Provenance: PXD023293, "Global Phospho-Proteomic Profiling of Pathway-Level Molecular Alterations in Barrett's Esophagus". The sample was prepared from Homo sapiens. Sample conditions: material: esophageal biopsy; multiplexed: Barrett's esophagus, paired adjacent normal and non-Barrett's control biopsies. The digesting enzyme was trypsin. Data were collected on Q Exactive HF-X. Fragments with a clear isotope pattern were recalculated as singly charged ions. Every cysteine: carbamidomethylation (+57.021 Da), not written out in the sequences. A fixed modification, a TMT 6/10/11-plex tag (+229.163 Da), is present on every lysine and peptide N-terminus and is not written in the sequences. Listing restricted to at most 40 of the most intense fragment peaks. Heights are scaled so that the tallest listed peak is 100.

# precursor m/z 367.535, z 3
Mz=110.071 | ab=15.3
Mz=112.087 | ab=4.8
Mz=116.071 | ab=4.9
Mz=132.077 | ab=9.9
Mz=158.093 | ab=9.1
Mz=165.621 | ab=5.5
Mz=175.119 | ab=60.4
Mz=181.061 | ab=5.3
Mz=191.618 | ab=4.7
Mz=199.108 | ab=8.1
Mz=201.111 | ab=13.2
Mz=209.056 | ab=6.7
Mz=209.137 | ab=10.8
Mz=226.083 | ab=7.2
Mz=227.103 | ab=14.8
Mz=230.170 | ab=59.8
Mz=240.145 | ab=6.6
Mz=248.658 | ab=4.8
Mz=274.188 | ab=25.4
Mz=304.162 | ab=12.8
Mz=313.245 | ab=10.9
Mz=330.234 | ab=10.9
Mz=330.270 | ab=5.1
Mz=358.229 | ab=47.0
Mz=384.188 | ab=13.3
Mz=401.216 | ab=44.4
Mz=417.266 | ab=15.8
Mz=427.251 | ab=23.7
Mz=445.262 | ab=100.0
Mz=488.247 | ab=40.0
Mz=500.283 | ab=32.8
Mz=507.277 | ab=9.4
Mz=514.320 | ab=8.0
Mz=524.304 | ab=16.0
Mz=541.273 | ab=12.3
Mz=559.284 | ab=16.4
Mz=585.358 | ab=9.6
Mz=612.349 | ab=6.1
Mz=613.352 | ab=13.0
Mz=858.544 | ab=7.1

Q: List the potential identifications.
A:
#1 QSPASPER, probability 0.99

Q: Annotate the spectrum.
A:
Imm-R-NH3: 112.087
y1-NH3: 158.093
y1: 175.119
int PE-CO: 199.108
y3++: 201.111
int PE: 227.103
whole tag: 230.170
y2: 304.162
a1: 330.234
b1: 358.229
y3-NH3: 384.188
y3: 401.216
a2: 417.266
b2-H2O: 427.251
b2: 445.262
y4: 488.247
a3: 514.320
b3-H2O: 524.304
y5-H2O: 541.273
y5: 559.284
a4: 585.358
b4: 613.352

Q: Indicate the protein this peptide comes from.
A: Keratin, type I cytoskeletal 13 (KRT13, P13646), residues 143 to 150.